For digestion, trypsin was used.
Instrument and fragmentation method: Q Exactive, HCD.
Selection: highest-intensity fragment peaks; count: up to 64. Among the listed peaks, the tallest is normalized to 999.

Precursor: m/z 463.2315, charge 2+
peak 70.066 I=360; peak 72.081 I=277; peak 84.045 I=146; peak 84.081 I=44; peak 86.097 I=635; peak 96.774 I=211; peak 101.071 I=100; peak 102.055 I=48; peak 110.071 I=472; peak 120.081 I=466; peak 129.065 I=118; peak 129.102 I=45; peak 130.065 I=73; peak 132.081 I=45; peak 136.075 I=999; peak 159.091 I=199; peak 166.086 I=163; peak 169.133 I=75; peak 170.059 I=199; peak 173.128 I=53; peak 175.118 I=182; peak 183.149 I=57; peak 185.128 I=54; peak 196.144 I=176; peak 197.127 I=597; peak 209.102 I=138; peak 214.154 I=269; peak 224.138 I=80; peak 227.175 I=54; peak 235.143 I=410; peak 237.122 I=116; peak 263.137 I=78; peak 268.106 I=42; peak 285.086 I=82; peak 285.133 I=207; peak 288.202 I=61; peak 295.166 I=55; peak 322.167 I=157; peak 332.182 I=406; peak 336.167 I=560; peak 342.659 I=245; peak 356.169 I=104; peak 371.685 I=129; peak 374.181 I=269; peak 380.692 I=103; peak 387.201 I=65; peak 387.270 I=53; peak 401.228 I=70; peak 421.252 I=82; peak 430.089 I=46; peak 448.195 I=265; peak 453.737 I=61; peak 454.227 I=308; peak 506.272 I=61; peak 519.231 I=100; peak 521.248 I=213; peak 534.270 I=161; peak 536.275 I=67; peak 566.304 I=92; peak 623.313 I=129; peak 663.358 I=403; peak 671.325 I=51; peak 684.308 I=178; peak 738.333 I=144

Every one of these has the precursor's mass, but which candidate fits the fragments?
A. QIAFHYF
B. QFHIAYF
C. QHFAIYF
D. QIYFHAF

Best fit: D
How many b and y ions match? 4 for A, 2 for B, 2 for C and 7 for D.

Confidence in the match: almost certain
Identified fragments: imm. Q-NH3 84.045; imm. L/I 86.097; a1 101.071; imm. H 110.071; imm. F 120.081; imm. Y 136.075; y1 166.086; int HA 209.102; a2 214.154; b2-H2O 224.138; y2 237.122; int FH 285.133; b5-H2O++ 336.167; y5++ 342.659; y3-H2O 356.169; b6-H2O++ 371.685; y3 374.181; b6++ 380.692; b3-H2O 387.201; int YFH 448.195; precursor-H2O++ 454.227; int YFHA 519.231; y4 521.248; b4-H2O 534.270; b5-H2O 671.325; y5 684.308